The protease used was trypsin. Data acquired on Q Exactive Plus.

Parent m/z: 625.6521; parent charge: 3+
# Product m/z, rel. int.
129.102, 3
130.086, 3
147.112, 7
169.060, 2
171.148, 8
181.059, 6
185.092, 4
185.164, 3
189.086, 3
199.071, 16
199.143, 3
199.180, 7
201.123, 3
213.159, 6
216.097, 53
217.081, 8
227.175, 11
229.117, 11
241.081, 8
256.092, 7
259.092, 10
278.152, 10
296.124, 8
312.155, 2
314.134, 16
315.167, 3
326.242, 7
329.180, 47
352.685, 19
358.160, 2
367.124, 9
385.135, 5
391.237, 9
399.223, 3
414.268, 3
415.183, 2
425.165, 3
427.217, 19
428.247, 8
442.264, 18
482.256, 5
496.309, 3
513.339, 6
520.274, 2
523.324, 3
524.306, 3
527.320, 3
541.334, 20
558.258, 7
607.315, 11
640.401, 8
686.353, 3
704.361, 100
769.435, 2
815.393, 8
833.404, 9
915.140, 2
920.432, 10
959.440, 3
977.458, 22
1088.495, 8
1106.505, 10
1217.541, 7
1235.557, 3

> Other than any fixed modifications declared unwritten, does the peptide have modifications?
None to report.

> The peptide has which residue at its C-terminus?
K, that is, lysine.

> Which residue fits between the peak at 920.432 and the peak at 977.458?
The spacing of 57.026 matches glycine (G), whose residue mass is 57.021.

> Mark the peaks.
129.102	y1-H2O
130.086	y1-NH3
147.112	y1
171.148	int(VV-CO)
185.092	int(PS)
185.164	int(IV-CO)
189.086	int(SE-CO)
199.071	b2-NH3
199.143	int(VV)
199.180	int(LI-CO)
201.123	int(VE-CO)
213.159	int(IV)
216.097	b2
217.081	int(SE)
227.175	int(LI)
229.117	int(VE)
241.081	int(EE-H2O)
259.092	int(EE)
278.152	y2
296.124	int(SEP-H2O)
312.155	b3-NH3
314.134	int(SEP)
326.242	int(LIV)
329.180	b3
352.685	y6^2
358.160	int(VEE)
391.237	y3
414.268	a4
415.183	int(VEEG)
427.217	int(PSEL)
442.264	b4
513.339	a5
520.274	y4
523.324	b5-H2O
524.306	b5-NH3
541.334	b5
558.258	int(PSELM)
607.315	y5
640.401	b6
686.353	y6-H2O
704.361	y6
769.435	b7
815.393	y7-H2O
833.404	y7
920.432	y8
959.440	y9-H2O
977.458	y9
1088.495	y10-H2O
1106.505	y10
1217.541	y11-H2O

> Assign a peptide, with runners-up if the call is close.
1) SQLIVVEEGSEPSELMK (99%)